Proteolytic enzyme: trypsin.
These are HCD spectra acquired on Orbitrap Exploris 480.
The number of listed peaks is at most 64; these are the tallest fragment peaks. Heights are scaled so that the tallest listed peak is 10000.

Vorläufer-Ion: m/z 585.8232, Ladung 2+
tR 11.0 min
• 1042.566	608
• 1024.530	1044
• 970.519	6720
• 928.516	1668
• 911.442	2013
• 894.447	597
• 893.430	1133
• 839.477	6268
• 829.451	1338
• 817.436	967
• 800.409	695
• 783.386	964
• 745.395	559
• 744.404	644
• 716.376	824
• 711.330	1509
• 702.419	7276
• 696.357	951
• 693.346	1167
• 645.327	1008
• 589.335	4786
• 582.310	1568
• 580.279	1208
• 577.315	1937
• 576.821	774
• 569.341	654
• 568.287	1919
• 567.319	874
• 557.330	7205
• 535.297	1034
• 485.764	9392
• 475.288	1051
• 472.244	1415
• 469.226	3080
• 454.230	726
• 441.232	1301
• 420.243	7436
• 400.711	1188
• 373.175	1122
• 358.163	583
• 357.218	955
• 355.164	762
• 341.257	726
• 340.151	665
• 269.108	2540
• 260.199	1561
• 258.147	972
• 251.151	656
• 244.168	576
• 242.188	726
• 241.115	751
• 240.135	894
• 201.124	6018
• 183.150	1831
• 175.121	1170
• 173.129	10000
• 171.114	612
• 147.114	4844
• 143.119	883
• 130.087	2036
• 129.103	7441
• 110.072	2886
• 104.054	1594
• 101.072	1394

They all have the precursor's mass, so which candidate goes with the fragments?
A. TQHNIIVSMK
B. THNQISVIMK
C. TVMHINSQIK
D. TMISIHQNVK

Answer C: TVMHINSQIK.

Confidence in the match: 99%
Ion assignments: [(101.072, "imm(Q)"), (104.054, "imm(M)"), (110.072, "imm(H)"), (129.103, "y1-18"), (130.087, "y1-17"), (147.114, "y1"), (173.129, "a2"), (201.124, "b2"), (241.115, "MH-28 internal"), (251.151, "HI internal"), (260.199, "y2"), (269.108, "MH internal"), (420.243, "y7(2+)"), (441.232, "a4"), (469.226, "b4"), (475.288, "y4"), (485.764, "y8(2+)"), (535.297, "y9(2+)"), (576.821, "parent-18(2+)"), (582.310, "b5"), (589.335, "y5"), (696.357, "b6"), (702.419, "y6"), (783.386, "b7"), (839.477, "y7"), (893.430, "b8-18"), (911.442, "b8"), (970.519, "y8"), (1024.530, "b9")]
Looks chimeric with: LKVLANADTPK [z=2] - b2 242.188, y2 244.168, b3 341.257, y6 645.327, y8 829.451, y9 928.516